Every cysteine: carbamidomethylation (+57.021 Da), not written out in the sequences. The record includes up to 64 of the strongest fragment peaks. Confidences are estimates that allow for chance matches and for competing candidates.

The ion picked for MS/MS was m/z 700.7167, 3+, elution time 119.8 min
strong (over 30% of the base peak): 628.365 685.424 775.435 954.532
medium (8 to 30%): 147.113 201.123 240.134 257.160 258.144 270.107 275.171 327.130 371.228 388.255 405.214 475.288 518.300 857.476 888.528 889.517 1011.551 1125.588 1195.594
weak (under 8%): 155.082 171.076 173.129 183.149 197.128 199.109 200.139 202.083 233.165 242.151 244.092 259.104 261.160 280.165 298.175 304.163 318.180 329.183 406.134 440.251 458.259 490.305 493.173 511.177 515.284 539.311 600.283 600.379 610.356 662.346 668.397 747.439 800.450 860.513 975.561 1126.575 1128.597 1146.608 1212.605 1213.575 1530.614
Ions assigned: 685.424 [y6] | 775.435 [b7] | 628.365 [b6] | 954.532 [y9] | 475.288 [y4] | 258.144 [b2] | 270.107 [internal-PGD] | 1011.551 [y10] | 888.528 [b8] | 240.134 [b2-H2O] | 275.171 [y2] | 327.130 [internal-GPGD] | 857.476 [y8] | 201.123 [internal-IS] | 147.113 [y1] | 371.228 [b3] | 257.160 [y2-H2O] | 1195.594 [y12-NH3] | 405.214 [internal-SGIF] | 388.255 [y3] | 1125.588 [y11] | 259.104 [internal-SNG] | 800.450 [y7] | 261.160 [internal-IF] | 155.082 [internal-GP] | 610.356 [b6-H2O] | 202.083 [internal-SN] | 298.175 [internal-PLS] | 1128.597 [b11-H2O] | 747.439 [a7] | 1146.608 [b11] | 975.561 [b9] | 668.397 [y6-NH3] | 458.259 [b4] | 515.284 [b5] | 329.183 [internal-SLQ] | 280.165 [internal-PLS-H2O] | 440.251 [b4-H2O] | 242.151 [internal-LQ] | 173.129 [internal-IS-CO] | 233.165 [internal-IF-CO] | 318.180 [internal-GIF]
Sequence: KEISGIFLSNGPGDPLSLQK
ID confidence: 0.99
Alternative assignments: none
Formula: C94H154N24O30
Monoisotopic mass: 2099.1263 Da
Mass error: +1.0 ppm
Explained intensity: 86%
Protein match: Carbamoyl phosphate synthase small chain (carA, A0AAW9KAX5)
Protein positions: 230-249
Species: Helicobacter pylori
Order not fixed by the main ion series: K1-E2, P15-L16

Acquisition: Sample details: organism: Helicobacter pylori. Digest: trypsin.